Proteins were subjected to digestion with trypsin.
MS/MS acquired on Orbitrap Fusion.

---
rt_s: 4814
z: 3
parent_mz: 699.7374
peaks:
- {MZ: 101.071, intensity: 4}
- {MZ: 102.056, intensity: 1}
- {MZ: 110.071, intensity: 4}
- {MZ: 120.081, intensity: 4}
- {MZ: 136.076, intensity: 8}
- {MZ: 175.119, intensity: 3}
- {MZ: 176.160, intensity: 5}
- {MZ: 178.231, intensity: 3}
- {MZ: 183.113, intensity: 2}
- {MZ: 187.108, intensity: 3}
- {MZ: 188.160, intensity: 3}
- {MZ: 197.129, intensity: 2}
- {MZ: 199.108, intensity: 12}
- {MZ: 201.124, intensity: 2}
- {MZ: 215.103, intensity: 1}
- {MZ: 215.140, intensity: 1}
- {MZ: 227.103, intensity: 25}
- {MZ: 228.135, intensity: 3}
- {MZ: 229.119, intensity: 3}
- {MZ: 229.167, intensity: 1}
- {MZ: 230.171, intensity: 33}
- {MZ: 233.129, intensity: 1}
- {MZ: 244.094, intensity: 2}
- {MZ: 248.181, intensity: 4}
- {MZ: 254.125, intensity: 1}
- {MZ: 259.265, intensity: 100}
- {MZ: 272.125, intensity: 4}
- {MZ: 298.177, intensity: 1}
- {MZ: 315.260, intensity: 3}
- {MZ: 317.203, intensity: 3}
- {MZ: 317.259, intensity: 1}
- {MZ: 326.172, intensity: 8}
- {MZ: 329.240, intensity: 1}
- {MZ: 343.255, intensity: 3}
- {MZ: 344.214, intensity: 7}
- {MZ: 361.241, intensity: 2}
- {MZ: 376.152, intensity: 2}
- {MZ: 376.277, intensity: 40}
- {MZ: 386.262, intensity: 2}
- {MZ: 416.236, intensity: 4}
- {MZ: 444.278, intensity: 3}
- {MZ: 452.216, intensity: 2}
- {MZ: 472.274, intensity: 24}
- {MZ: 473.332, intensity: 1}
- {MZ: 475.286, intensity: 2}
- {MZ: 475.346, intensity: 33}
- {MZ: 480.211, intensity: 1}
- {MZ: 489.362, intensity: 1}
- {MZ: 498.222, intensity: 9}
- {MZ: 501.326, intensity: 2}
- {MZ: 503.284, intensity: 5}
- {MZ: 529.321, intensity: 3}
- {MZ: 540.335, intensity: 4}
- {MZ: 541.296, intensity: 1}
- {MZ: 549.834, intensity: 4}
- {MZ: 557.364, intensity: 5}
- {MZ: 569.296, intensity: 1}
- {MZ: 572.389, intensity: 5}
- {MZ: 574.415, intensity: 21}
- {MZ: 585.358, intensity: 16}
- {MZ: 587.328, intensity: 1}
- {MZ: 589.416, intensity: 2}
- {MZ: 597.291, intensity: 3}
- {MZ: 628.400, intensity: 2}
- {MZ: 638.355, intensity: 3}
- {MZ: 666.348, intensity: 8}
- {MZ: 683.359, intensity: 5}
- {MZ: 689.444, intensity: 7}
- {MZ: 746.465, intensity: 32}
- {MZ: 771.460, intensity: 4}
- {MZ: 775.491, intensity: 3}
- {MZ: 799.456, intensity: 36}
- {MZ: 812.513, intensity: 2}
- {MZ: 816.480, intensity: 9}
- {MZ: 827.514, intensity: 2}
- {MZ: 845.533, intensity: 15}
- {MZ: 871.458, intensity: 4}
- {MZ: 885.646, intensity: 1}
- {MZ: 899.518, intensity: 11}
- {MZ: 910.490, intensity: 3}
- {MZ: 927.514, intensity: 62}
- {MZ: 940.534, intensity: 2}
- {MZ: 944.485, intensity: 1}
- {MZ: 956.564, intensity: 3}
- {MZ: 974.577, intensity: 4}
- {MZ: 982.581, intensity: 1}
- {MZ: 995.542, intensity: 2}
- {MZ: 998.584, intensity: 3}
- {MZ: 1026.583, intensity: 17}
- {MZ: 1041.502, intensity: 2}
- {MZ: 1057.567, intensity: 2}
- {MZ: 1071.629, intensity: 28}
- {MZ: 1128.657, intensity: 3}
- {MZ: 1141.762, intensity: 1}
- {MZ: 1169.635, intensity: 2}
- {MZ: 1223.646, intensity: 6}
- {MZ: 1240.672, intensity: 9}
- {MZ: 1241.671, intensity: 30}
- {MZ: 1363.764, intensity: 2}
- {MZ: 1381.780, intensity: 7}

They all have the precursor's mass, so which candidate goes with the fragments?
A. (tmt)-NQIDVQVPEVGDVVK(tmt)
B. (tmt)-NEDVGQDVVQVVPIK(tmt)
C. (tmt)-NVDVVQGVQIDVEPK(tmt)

Candidate A.

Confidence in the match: 0.99
Matched peaks:
927.51  b6
376.28  y1
799.46  b5
230.17  cleaved tag
475.35  y2
746.47  y5
1071.63  y8
227.10  PE internal
472.27  b2
574.42  y3
1026.58  b7
585.36  b3
845.53  y6
199.11  PE-CO internal
899.52  a6
498.22  PEVGD internal
326.17  VPE internal
344.21  b1
689.44  y4
557.36  a3
683.36  b4-NH3
771.46  a5
101.07  imm Q
974.58  y7
272.13  VGD internal
444.28  a2
228.14  VQ internal
998.58  a7
187.11  DV-CO internal
910.49  b6-NH3
597.29  PEVGDV internal
229.12  ID internal
956.56  y7-H2O
201.12  ID-CO internal
197.13  VP internal
102.06  imm E
215.10  DV internal